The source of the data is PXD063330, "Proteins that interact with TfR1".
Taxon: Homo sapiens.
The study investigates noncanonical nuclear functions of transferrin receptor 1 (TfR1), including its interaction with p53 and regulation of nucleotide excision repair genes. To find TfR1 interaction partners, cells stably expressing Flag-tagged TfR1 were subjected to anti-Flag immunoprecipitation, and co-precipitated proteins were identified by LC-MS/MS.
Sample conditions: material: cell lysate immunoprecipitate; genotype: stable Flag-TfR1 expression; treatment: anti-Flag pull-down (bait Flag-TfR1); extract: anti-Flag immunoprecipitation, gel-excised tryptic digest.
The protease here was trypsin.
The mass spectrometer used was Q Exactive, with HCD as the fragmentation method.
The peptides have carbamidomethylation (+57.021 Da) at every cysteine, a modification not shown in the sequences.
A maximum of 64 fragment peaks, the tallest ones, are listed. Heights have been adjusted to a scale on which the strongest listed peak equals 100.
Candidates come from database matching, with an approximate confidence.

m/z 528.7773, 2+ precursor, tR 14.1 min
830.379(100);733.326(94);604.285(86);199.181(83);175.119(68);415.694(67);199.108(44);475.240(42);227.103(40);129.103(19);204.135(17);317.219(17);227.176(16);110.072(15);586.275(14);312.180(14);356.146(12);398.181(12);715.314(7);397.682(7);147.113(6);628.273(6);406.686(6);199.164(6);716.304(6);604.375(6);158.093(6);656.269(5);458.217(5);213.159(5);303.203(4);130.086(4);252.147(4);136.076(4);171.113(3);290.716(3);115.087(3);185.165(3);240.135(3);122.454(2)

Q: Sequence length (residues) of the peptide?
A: 8 residues in total.

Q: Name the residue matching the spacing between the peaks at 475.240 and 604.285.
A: The interval measures 129.045 and matches glutamate (E), residue mass 129.043.

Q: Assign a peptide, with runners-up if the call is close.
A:
* LLPEEYHR | very strong

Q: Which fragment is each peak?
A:
175.119  y1
312.180  y2
475.240  y3
604.285  y4
733.326  y5
830.379  y6
415.694  y6^2
227.176  b2
158.093  y1-17
458.217  y3-17
586.275  y4-18
715.314  y5-18
716.304  y5-17
406.686  y6-18^2
199.181  a2
199.108  int PE-28
227.103  int PE
356.146  int PEE
656.269  int PEEYH
110.072  H immonium
136.076  Y immonium